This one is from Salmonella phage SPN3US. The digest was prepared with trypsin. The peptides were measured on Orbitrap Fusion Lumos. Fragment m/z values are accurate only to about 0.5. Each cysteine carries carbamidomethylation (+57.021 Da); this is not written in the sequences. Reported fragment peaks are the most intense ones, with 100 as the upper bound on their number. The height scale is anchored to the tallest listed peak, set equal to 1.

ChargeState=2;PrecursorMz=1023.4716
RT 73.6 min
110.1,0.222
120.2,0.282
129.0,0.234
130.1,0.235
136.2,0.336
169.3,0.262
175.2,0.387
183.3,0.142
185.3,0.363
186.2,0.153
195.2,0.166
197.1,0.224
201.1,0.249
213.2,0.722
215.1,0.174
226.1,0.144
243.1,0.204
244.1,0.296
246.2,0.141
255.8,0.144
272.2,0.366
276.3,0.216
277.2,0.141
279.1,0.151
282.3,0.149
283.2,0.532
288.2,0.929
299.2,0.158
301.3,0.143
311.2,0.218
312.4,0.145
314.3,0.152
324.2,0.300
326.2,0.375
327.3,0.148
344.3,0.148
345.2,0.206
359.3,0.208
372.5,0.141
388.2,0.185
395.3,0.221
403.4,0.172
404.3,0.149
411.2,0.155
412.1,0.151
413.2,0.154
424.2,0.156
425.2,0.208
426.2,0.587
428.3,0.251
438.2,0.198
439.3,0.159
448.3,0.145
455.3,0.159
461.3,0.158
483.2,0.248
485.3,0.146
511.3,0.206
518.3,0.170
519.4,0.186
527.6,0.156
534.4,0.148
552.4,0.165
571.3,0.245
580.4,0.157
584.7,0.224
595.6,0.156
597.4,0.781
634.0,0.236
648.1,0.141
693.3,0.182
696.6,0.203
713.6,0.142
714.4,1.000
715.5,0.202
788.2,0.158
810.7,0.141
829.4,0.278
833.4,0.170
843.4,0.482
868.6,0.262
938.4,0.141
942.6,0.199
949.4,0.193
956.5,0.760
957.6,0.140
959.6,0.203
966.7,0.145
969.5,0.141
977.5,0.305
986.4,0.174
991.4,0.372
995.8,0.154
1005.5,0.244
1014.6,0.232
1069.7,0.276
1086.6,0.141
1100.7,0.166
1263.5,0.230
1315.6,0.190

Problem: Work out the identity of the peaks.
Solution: 175.2 (y(1) +R) | 288.2 (y(2) +L) | 403.4 (y(3) +D) | 597.4 (y(5) +GH) | 843.4 (y(7) +MD) | 956.5 (y(8) +L) | 1069.7 (y(9) +I) | 1263.5 (y(11) +GH) | 868.6 (y(15)++) | 311.2 (b(2) +FY) | 426.2 (b(3) +D) | 977.5 (b(8)) | 938.4 (y(8)-H2O) | 283.2 (a(2)) | 511.3 (a(4)) | 1014.6 (parent-H2O++) | 110.1 (imm(H)) | 136.2 (imm(Y)) | 957.6 (y(8) 13C)

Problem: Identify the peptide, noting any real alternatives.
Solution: {"FYDIDEGHILMDGHDLR": "near certain"}

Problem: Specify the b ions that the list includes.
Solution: b2, b3 and b8.

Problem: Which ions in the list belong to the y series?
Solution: y1, y2, y3, y5, y7, y8, y9, y11 and y15.

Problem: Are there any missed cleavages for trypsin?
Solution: None present.